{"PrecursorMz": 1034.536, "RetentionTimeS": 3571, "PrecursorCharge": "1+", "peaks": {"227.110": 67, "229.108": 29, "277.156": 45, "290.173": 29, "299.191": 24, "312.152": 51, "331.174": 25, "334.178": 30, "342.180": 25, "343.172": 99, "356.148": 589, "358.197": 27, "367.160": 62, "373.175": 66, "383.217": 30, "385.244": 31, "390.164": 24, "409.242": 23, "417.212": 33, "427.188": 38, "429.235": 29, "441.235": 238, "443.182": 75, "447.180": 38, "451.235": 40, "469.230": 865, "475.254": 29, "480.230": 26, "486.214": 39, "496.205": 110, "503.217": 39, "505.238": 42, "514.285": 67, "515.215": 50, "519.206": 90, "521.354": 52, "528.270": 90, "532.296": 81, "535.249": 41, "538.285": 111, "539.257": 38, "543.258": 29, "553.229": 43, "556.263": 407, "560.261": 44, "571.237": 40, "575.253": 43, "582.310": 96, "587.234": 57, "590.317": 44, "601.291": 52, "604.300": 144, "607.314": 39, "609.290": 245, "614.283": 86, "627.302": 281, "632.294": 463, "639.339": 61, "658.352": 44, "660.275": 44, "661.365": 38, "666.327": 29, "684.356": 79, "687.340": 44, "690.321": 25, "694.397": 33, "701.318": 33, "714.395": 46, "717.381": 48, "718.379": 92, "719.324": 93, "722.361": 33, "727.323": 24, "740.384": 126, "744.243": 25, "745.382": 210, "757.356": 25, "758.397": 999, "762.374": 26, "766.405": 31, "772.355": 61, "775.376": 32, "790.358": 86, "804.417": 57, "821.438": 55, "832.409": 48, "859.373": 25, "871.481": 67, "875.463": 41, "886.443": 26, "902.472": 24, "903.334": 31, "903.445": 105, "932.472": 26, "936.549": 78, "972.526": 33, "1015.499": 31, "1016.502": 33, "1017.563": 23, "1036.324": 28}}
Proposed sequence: YLPEELSAL
How sure: firm, 99%
Modified residues: none
Formula: C48H75N9O16
Theoretical neutral mass: 1033.5332 Da
Intensity explained: 55%
Cleavages seen: 7 of 8
Taxon: Homo sapiens
Stretches of unproven order: P3-E4
Peak assignments: 758.397 (y7), 469.230 (internal-LPEE), 356.148 (internal-PEE), 632.294 (b5), 556.263 (internal-PEELS), 627.302 (internal-PEELSA), 745.382 (b6), 604.300 (a5), 740.384 (y7-H2O), 903.445 (b8), 614.283 (b5-H2O), 532.296 (y5), 871.481 (y8), 514.285 (y5-H2O), 804.417 (a7), 717.381 (a6), 832.409 (b7), 277.156 (b2), 875.463 (a8), 385.244 (y4-H2O), 290.173 (y3)

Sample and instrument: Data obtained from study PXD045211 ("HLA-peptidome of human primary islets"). Origin (species): Homo sapiens. Experimental condition: material: pancreatic islets; clinical group: non-diabetic donor; treatment: none (untreated); extract: HLA class I-bound peptides (W6/32 immunoprecipitation). Protease digestion: not performed. For these measurements the instrument was timsTOF SCP.